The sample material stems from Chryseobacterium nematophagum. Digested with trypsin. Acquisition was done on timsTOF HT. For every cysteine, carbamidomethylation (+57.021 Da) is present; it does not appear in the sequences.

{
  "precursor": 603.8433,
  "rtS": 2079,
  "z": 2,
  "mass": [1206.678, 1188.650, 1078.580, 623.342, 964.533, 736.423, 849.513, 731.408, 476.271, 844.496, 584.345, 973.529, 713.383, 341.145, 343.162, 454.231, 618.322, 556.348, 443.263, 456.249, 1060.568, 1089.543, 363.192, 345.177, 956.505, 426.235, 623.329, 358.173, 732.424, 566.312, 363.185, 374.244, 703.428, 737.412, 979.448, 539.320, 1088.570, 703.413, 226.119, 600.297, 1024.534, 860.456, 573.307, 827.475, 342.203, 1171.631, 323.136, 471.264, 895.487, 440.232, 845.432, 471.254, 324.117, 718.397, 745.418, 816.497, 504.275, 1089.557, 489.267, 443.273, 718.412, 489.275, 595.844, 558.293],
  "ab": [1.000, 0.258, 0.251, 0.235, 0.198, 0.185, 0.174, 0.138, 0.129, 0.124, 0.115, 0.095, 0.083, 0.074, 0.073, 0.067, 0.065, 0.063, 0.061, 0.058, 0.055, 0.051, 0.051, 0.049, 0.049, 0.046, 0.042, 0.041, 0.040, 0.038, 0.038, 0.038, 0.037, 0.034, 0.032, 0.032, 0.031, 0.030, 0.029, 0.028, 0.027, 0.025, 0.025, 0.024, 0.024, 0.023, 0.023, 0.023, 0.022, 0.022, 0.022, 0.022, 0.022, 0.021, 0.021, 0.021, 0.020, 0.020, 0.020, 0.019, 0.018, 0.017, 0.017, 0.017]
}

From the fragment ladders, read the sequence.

A precursor at m/z 603.8433 with charge 2+ means a neutral mass of 1205.672 Da.

y series | from C-terminus | start H2O + H+ (19.018):
y 363.185: +344.167 = unidentified residues
y 476.271: +113.086 = L/I
y 623.342: +147.071 = F
y 736.423: +113.081 = L/I
y 849.513: +113.090 = L/I
y 964.533: +115.020 = D
y 1078.580: +114.047 = N
Final y -> MH+: 128.10 = K

b ions, from the N-terminus, starting at a proton (1.007):
b 358.173: +357.166 = unidentified residues
b 471.254: +113.081 = L/I
b 584.345: +113.091 = L/I
b 731.408: +147.063 = F
b 844.496: +113.088 = L/I
b 973.529: +129.033 = E
b 1060.568: +87.039 = S
Subtract the last b ion from the whole peptide (MH+, less water): 128.10 = K

For the matched peptide, KNDIIFLESK, the calculated mass is 1205.666 Da. Telling L from I takes more than these masses.

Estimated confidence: 99%
Annotated peaks: 363.19: y3 | 476.27: y4 | 623.34: y5 | 736.42: y6 | 849.51: y7 | 964.53: y8 | 1078.58: y9 | 358.17: b3 | 471.25: b4 | 584.35: b5 | 731.41: b6 | 844.50: b7 | 973.53: b8 | 1060.57: b9 | 345.18: y3-H2O | 718.41: y6-H2O | 226.12: b2-NH3 | 341.15: b3-NH3 | 454.23: b4-NH3 | 827.48: b7-NH3 | 956.51: b8-NH3 | 443.26: a4 | 556.35: a5 | 703.41: a6 | 816.50: a7 | 1206.68: parent | 342.20: internal-DII | 343.16: internal-NDI | 374.24: internal-IIF